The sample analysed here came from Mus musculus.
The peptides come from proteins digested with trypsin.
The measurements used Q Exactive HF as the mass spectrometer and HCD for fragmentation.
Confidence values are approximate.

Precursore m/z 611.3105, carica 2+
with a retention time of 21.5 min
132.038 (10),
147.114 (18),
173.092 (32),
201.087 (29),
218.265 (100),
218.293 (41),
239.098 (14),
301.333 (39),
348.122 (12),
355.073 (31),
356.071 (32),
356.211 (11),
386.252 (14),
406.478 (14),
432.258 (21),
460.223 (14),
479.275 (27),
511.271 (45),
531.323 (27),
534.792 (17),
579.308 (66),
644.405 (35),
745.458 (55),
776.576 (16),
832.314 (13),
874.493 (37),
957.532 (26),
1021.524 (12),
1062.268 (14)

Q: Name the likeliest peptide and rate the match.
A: AEM[Oxidation]ETLVREK
Estimated confidence: very strong, 99%

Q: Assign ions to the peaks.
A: 579.308 -> precursor-64^2+ | 745.458 -> y(6) | 511.271 -> y(8)^2+ | 874.493 -> y(7) | 644.405 -> y(5) | 173.092 -> a(2) | 201.087 -> b(2) | 531.323 -> y(4) | 479.275 -> y(8)-64^2+ | 957.532 -> y(8)-64 | 432.258 -> y(3) | 147.114 -> y(1) | 348.122 -> b(3) | 1021.524 -> y(8)